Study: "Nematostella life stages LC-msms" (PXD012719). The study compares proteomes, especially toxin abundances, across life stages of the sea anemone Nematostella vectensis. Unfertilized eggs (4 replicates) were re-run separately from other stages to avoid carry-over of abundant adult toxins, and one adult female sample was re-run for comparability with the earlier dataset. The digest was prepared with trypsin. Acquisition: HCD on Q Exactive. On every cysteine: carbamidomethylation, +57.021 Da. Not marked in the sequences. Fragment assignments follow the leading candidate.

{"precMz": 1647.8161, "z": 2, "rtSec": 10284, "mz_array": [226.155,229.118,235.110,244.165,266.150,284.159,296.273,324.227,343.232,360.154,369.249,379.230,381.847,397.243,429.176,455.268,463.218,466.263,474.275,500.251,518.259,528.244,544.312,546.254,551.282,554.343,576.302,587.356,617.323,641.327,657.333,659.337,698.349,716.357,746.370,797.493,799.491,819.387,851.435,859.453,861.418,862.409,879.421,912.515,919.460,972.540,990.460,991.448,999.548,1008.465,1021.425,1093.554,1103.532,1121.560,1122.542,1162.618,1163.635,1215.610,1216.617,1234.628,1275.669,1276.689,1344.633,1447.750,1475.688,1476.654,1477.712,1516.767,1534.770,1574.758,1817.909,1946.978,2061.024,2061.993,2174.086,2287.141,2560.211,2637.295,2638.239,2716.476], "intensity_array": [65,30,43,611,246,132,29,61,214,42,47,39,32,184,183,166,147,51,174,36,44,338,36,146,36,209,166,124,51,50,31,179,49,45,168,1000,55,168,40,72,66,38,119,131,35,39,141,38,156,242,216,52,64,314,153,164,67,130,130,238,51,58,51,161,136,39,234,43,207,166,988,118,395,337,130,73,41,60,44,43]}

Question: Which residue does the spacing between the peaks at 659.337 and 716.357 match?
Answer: Gap: 57.020 | Match: glycine (G) | Residue mass: 57.021

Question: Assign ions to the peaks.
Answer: 226.155 (y2-H2O); 229.118 (internal-DI); 235.110 (a2); 244.165 (y2); 266.150 (internal-PSV-H2O); 284.159 (internal-PSV); 324.227 (internal-PLL); 343.232 (y3); 360.154 (b3); 397.243 (internal-PSVI); 429.176 (b4-H2O); 455.268 (internal-PLLM); 463.218 (internal-IGYE); 474.275 (y4); 518.259 (a5); 528.244 (b5-H2O); 546.254 (b5); 587.356 (y5); 617.323 (internal-PSVIGY); 641.327 (b6-H2O); 659.337 (b6); 698.349 (b7-H2O); 716.357 (b7); 797.493 (y7); 861.418 (b8-H2O); 879.421 (b8); 912.515 (y8); 990.460 (b9-H2O); 999.548 (y9); 1008.465 (b9); 1093.554 (a10); 1103.532 (b10-H2O); 1121.560 (b10); 1162.618 (y10); 1216.617 (b11-H2O); 1234.628 (b11); 1447.750 (y13); 1477.712 (b13); 1516.767 (y27^2); 1534.770 (y14); 1574.758 (b14); 1817.909 (y16); 1946.978 (y17); 2061.024 (y18); 2174.086 (y19); 2287.141 (y20)

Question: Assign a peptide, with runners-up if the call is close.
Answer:
  DFPSVIGYELINEPWSGDIYSDPLLMVPK, 99%